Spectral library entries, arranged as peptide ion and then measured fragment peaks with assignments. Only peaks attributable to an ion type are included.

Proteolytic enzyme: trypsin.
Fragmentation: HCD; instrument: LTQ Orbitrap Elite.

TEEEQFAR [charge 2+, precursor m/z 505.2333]
158.093	8	y(1)-NH3
175.119	27	y(1)
203.103	64	a(2)
213.085	7	b(2)-H2O
231.098	37	b(2)
246.157	11	y(2)
393.227	14	y(3)
521.284	21	y(4)
650.327	36	y(5)
761.359	8	y(6)-H2O
779.367	100	y(6)
908.417	13	y(7)
Match probability: 99%

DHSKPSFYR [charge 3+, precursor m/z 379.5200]
120.081	23	F immonium
136.076	50	Y immonium
158.093	16	y(1)-NH3
175.119	100	y(1)
225.099	29	a(2)
253.093	43	b(2)
335.175	33	y(5)++
338.184	32	y(2)
341.179	43	y(8)+++
373.523	15	precursor-H2O+++
373.852	30	precursor-NH3+++
485.255	27	y(3)
554.270	14	y(4)-H2O
572.285	48	y(4)
669.335	54	y(5)
Match probability: 99%

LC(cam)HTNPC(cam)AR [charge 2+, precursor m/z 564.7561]
175.119	9	y(1)
274.122	17	b(2)
298.097	12	C(cam)H internal
399.143	8	C(cam)HT internal
411.182	21	b(3)
419.193	62	y(7)-H2O++
428.199	82	y(7)++
499.210	29	y(8)-H2O++
503.240	58	y(4)
508.214	44	y(8)++
512.230	9	b(4)
555.751	20	precursor-H2O++
617.283	48	y(5)
718.334	100	y(6)
837.376	12	y(7)-H2O
855.383	68	y(7)
Match probability: 99%